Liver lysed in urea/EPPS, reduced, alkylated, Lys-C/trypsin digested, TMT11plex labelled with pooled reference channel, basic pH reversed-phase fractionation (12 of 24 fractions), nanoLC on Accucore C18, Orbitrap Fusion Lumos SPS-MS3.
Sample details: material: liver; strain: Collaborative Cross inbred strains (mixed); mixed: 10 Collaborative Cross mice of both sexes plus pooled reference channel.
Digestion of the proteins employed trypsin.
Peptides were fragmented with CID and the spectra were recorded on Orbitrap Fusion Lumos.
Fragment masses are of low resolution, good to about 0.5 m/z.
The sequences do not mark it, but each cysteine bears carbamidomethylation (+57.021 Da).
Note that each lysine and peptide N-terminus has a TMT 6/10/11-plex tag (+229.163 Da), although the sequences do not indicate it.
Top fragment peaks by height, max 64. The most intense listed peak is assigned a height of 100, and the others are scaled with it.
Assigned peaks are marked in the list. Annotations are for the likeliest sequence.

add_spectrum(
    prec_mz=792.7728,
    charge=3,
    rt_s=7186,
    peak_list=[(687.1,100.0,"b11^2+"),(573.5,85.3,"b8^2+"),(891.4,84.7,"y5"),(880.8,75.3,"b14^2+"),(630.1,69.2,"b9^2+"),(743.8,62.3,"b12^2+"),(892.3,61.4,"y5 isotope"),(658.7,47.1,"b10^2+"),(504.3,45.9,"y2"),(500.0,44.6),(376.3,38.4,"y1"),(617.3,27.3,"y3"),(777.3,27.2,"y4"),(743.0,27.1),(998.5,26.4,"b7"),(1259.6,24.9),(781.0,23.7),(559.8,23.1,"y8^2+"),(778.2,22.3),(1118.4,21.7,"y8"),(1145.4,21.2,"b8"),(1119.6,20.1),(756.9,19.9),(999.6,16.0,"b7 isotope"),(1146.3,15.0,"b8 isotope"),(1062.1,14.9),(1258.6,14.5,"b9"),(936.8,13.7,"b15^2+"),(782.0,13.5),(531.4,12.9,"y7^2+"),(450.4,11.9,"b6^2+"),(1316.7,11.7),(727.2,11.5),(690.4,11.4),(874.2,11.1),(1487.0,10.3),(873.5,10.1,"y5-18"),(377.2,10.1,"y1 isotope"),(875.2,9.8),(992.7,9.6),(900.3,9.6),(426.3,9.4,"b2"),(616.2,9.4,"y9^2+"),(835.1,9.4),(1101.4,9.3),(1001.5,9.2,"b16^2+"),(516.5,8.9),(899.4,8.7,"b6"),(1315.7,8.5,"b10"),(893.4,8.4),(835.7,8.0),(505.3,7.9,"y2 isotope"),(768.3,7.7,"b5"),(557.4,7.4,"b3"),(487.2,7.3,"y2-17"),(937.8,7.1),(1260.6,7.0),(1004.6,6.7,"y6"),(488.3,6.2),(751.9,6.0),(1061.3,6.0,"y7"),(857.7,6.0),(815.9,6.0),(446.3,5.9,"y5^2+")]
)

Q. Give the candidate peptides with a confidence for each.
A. PVMPNMVFIGGINCLQK
Match confidence: 0.99
Other contenders: none in contention

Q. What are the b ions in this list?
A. b2, b3, b5, b6, b7, b8, b9, b10, b11, b12, b14, b15 and b16.

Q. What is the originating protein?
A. UDP-glucuronosyltransferase 1A9 (Ugt1a9, Q62452), residues 262 to 278.

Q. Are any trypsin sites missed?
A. Missed sites: 0.